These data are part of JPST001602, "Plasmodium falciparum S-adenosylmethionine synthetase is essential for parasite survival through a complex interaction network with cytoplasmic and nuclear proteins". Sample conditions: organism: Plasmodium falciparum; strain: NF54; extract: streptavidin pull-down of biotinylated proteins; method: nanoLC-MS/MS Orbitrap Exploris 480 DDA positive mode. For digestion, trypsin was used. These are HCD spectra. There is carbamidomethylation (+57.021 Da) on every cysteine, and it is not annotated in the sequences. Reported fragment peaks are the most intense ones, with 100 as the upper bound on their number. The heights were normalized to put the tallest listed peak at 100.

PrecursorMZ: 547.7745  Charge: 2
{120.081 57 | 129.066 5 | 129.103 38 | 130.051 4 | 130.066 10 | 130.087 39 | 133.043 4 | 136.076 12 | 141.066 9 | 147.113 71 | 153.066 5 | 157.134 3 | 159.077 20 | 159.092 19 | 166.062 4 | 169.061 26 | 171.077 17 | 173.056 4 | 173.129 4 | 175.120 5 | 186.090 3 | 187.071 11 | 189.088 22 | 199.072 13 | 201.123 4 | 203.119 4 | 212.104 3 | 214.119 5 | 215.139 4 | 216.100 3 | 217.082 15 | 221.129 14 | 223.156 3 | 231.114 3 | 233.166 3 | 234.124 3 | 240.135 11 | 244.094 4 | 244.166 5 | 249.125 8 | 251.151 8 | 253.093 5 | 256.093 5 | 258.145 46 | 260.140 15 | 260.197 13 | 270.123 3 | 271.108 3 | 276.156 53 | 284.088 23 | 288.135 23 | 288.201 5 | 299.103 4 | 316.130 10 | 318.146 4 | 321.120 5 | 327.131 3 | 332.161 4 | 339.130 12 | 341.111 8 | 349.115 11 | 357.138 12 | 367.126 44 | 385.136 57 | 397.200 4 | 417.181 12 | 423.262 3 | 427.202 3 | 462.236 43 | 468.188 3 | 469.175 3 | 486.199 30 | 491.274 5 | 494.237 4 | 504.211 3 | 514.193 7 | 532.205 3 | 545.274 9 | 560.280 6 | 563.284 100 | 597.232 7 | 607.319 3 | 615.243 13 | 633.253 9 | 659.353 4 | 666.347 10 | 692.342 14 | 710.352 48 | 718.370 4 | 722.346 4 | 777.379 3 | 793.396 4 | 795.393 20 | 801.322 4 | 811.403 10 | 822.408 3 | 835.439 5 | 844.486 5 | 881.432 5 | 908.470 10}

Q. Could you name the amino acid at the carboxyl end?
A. That is lysine (K).

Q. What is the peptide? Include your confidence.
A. DALEDQYLK
P(correct): 0.99
Close rivals: none in contention

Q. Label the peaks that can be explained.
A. 129.103 y1-H2O; 130.087 y1-NH3; 136.076 imm Y; 147.113 y1; 159.077 a2; 169.061 b2-H2O; 187.071 b2; 260.197 y2; 423.262 y3; 666.347 y5; 777.379 y6-H2O; 795.393 y6; 908.470 y7

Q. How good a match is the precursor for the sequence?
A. Error in ppm: +4.8 (calculated m/z 547.7719).